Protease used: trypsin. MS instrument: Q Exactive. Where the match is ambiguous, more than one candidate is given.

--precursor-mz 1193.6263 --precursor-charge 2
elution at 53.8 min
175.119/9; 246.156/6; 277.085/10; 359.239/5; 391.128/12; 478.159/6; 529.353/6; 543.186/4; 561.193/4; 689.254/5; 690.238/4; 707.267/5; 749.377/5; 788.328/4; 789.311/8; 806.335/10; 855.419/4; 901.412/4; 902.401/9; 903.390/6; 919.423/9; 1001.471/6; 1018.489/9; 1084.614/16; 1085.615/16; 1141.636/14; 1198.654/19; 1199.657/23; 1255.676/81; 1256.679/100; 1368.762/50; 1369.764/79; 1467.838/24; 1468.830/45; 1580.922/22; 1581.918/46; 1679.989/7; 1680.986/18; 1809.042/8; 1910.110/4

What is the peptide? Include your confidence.
1. M[Oxidation]ENSTQVLVIGGGPGGATTAGLLAR, almost certain

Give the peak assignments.
175.119  y(1)
246.156  y(2)
277.085  b(2)
359.239  y(3)
391.128  b(3)
478.159  b(4)
561.193  b(5)-H2O
689.254  b(6)-H2O
690.238  b(6)-NH3
707.267  b(6)
788.328  b(7)-H2O
789.311  b(7)-NH3
806.335  b(7)
855.419  b(8)-CH4SO
901.412  b(8)-H2O
902.401  b(8)-NH3
919.423  b(8)
1001.471  b(9)-NH3
1018.489  b(9)
1084.614  y(12)
1085.615  y(12) 13C
1141.636  y(13)
1198.654  y(14)
1199.657  y(14) 13C
1255.676  y(15)
1256.679  y(15) 13C
1368.762  y(16)
1369.764  y(16) 13C
1467.838  y(17)
1580.922  y(18)
1679.989  y(19)

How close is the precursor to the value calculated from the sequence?
The calculated m/z equals 1193.6234; accordingly, the error equals +2.4 ppm.

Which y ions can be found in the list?
y1, y2, y3, y12, y13, y14, y15, y16, y17, y18 and y19.

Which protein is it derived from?
Halogenase (FRAAL4634, Q0RGW0), residues 1 to 25.